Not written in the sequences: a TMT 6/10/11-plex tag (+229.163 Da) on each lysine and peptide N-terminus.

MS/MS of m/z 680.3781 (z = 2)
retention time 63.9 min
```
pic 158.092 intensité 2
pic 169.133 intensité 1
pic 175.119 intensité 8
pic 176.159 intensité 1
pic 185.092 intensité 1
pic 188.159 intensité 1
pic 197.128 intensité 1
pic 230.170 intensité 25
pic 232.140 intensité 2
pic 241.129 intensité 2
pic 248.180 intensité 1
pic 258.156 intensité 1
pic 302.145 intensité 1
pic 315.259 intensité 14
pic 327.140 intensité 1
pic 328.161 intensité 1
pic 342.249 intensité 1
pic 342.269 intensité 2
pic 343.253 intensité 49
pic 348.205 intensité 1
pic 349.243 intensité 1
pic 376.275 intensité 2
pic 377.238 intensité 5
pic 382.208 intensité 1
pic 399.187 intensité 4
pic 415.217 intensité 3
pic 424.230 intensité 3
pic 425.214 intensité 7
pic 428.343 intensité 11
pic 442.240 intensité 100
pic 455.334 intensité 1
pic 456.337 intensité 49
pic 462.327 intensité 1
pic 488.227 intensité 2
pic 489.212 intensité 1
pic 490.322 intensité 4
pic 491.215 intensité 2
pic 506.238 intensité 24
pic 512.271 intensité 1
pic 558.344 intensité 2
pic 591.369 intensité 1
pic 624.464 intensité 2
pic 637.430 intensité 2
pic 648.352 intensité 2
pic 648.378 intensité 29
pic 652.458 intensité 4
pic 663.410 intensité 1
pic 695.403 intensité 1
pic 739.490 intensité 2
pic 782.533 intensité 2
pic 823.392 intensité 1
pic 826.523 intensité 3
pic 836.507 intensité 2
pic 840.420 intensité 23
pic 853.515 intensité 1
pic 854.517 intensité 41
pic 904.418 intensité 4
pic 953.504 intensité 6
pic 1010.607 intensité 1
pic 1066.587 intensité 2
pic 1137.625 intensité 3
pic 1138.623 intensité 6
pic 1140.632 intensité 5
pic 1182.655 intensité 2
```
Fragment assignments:
175.12  y1
506.24  y4
904.42  y8
343.25  b1
456.34  b2
652.46  b4
739.49  b5
854.52  b6
158.09  y1-NH3
258.16  y2-CH4SO
442.24  y4-CH4SO
488.23  y4-H2O
489.21  y4-NH3
840.42  y8-CH4SO
953.50  y9-CH4SO
836.51  b6-H2O
315.26  a1
428.34  a2
624.46  a4
826.52  a6
648.38  precursor-CH4SO^2
169.13  int. PV-CO
185.09  int. PS
197.13  int. PV
399.19  int. PVSD
230.17  tag ion
Suggested sequence: LIPVSDPSM(+15.99)R (confidence 99%)
Modifications: oxidation on M9
Chemical formula: C56[13C]4H103N14[15N]O18S
Theoretical neutral mass: 1358.7431 Da
Mass error: -1.1 ppm
Bond coverage: 6 of 9
Order taken from the database: P3-V4, P7-M9

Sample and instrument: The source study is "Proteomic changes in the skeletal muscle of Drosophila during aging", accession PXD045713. The sample was sourced from Drosophila melanogaster. Experimental condition: run type: fraction series; strain: w1118; material: thorax (skeletal muscle), male; mixed conditions: age 1 week and 8 weeks; fraction: 3. The protease here was trypsin. The fragmentation method was HCD, and the measurements were made on Orbitrap Fusion.